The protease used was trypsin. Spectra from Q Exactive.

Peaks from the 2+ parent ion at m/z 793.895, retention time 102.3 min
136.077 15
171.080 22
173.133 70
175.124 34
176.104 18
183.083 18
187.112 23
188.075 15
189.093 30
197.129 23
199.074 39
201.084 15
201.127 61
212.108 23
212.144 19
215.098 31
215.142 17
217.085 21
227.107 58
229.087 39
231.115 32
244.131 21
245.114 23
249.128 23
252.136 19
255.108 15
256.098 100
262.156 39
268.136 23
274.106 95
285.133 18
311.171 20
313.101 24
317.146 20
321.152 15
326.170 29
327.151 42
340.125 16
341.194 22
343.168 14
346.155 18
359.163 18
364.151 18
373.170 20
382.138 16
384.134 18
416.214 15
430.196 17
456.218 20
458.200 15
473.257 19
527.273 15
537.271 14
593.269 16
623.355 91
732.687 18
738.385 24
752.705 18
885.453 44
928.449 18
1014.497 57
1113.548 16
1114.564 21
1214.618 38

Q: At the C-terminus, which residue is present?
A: That is arginine (R).

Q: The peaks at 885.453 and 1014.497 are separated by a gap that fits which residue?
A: Peak-to-peak difference 129.044; matches glutamate (E), residue mass 129.043.

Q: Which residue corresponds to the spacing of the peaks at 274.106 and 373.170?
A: A residue mass of 99.068, that of valine (V), matches the observed gap of 99.064.

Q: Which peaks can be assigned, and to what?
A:
ion	m/z
y1	175.124
y2	262.156
y5	623.355
y6	738.385
y7	885.453
y8	1014.497
y10	1214.618
b3	274.106
b4	373.170
b3-H2O	256.098
b5-H2O	456.218
internal-FDT	364.151

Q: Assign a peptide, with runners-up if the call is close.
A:
1) GDTVTVEFDTFLSR (prob. 99%)